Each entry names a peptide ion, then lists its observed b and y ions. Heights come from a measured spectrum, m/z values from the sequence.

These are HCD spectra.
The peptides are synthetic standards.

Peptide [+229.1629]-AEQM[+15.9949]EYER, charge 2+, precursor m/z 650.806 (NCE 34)
175.119 100 y1
301.207 24 b1
304.162 4 y2
430.250 36 b2
467.225 57 y3
558.308 27 b3
596.267 8 y4
705.344 7 b4
834.386 34 b5
871.361 11 y6
997.450 10 b6
1000.404 6 y7
1126.492 18 b7

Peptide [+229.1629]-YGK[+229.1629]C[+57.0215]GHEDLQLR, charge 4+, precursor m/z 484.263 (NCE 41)
175.119 49 y1
288.203 16 y2
387.879 8 b6^3+
393.234 12 b1
404.260 34 b3^2+
416.262 20 y3
430.894 7 b7^3+
450.255 7 b2
455.741 4 y7^2+
469.236 33 b8^3+
484.275 54 b4^2+
506.931 1 b9^3+
512.786 100 b5^2+
514.607 1 y11^3+
529.346 59 y4
581.316 14 b6^2+
587.312 3 b11^3+
644.373 46 y5
645.837 3 b7^2+
703.350 11 b8^2+
771.406 1 y11^2+
773.415 43 y6
910.474 4 y7
967.496 5 y8
1127.526 3 y9

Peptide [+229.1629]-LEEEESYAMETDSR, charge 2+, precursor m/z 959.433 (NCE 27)
175.119 8 y1
262.151 100 y2
343.254 16 b1
377.178 2 y3
472.297 14 b2
478.226 12 y4
601.339 9 b3
607.268 3 y5
730.382 9 b4
738.309 3 y6
809.346 5 y7
859.425 10 b5
946.457 6 b6
972.409 4 y8
1059.441 9 y9
1109.520 8 b7
1180.557 8 b8
1188.484 4 y10
1311.598 4 b9
1317.526 4 y11
1440.640 6 b10
1446.569 5 y12
1575.612 5 y13
1656.715 11 b12

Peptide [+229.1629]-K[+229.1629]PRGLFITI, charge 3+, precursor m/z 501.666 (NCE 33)
132.102 29 y1
233.150 50 y2
294.218 4 b1^2+
420.795 3 b3^2+
449.305 4 b4^2+
505.847 7 b5^2+
579.382 88 b6^2+
587.428 2 b1
635.924 100 b7^2+
686.447 60 b8^2+
916.561 3 y8
1157.756 2 b6

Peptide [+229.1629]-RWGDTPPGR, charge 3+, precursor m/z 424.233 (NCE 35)
165.100 1 y3^2+
175.119 43 y1
193.639 8 b1^2+
213.627 13 y4^2+
232.140 4 y2
315.190 4 b3^2+
329.193 40 y3
372.703 100 b4^2+
386.271 5 b1
423.227 35 b5^2+
426.246 45 y4
471.753 3 b6^2+
520.280 3 b7^2+
527.294 33 y5
548.790 8 b8^2+
629.372 3 b3
642.321 2 y6
699.342 4 y7
744.399 5 b4
845.447 2 b5
885.421 4 y8

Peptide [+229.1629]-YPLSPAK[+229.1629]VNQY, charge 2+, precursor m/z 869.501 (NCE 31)
393.234 80 b1
424.183 2 y3
490.286 4 b2
524.803 3 y7^2+
568.319 2 y8^2+
603.370 12 b3
608.379 21 b7^2+
657.913 15 b8^2+
673.388 10 y10^2+
690.402 21 b4
714.934 20 b9^2+
778.964 22 b10^2+
787.455 2 b5
858.492 3 b6
880.509 9 y5
951.546 3 y6
1048.599 46 y7
1135.631 25 y8
1215.750 4 b7
1248.715 6 y9
1345.768 100 y10

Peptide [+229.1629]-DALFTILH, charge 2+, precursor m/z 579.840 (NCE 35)
156.077 100 y1
269.161 27 y2
345.197 4 b1
382.245 2 y3
416.234 7 b2
483.293 1 y4
529.318 18 b3
676.387 23 b4
777.434 49 b5
890.518 29 b6
1003.603 14 b7

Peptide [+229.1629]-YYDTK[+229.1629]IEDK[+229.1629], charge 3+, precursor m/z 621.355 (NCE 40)
376.276 100 y1
393.234 49 b1
491.303 25 y2
545.847 7 y5^2+
556.297 18 b2
565.318 13 b5^2+
596.371 62 y6^2+
620.345 30 y3
621.860 9 b6^2+
653.885 9 y7^2+
671.324 91 b3
686.382 8 b7^2+
733.429 30 y4
735.416 21 y8^2+
743.895 26 b8^2+
772.371 11 b4

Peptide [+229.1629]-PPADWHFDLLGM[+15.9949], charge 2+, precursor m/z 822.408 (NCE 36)
166.053 4 y1
223.075 6 y2
336.159 2 y3
467.243 22 b6^2+
495.313 2 b3
540.777 7 b7^2+
598.290 100 b8^2+
610.340 37 b4
654.832 11 b9^2+
711.374 2 b10^2+
796.419 18 b5
933.478 5 b6
1195.573 2 b8

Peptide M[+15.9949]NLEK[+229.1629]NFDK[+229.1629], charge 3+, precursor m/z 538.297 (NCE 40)
246.155 1 y2^2+
262.086 40 b2
375.170 15 b3
376.276 100 y1
431.239 1 b5^2+
491.303 54 y2
555.340 32 y5^2+
619.861 36 y6^2+
638.371 31 y3
676.403 22 y7^2+
733.424 6 y8^2+
752.414 27 y4

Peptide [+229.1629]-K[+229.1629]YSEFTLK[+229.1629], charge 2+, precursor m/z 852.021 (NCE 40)
376.276 100 y1
483.787 9 b4^2+
489.360 33 y2
557.321 5 b5^2+
587.428 94 b1
590.407 27 y3
607.845 7 b6^2+
737.476 29 y4
750.491 28 b2
837.523 18 b3
866.518 11 y5
953.551 20 y6
966.566 59 b4
1113.635 32 b5
1116.614 29 y7
1214.682 29 b6
1327.766 9 b7

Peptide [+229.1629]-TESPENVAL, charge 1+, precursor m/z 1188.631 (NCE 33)
331.218 16 b1
460.260 58 b2
547.292 83 b3
642.346 9 y6
644.345 2 b4
729.378 3 y7
773.388 40 b5
887.431 100 b6
986.499 72 b7
1057.536 37 b8